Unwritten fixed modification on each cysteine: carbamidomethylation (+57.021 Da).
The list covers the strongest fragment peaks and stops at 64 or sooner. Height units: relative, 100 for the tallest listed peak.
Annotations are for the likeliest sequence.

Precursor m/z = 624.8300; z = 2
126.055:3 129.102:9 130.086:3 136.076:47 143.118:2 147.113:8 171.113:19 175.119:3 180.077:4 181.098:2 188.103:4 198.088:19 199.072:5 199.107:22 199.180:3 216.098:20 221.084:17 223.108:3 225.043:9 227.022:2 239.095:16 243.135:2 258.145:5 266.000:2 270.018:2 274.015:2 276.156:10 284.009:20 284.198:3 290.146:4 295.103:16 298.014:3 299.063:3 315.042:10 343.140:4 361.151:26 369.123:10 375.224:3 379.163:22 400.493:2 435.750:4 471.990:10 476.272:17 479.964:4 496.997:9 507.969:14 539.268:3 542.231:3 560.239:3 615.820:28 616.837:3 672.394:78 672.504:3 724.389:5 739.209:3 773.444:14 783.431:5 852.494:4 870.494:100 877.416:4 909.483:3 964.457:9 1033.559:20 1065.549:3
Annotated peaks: 147.113 [y1 +K], 276.156 [y2 +E], 375.224 [y3 +V], 476.272 [y4 +T], 672.394 [y6 +PV], 773.444 [y7 +T], 870.494 [y8 +P], 435.750 [y8++], 1033.559 [y9 +Y], 216.098 [b2 +QS], 379.163 [b3 +Y], 129.102 [y1-H2O], 130.086 [y1-NH3], 258.145 [y2-H2O], 198.088 [b2-H2O], 199.072 [b2-NH3], 361.151 [b3-H2O], 560.239 [b5-NH3], 188.103 [a2], 615.820 [p-H2O++], 171.113 [int. PT-CO], 181.098 [int. PT-H2O], 199.107 [int. PT], 136.076 [imm(Y)]
Top hit: QSYPTPVTVEK
Posterior probability: 99%
Other candidates: nothing close
Mods: none; Molecular formula: C56H89N13O19; Calculated monoisotopic mass: 1247.6398 Da; Precursor error: +4.5 ppm; Share of listed intensity explained: 68%; Bonds covered: 8 of 10; Measured neutral mass: 1247.645 Da; Order taken from the database: Q1-S2, P6-V7

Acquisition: Biological source: Homo sapiens. Ions fragmented via HCD.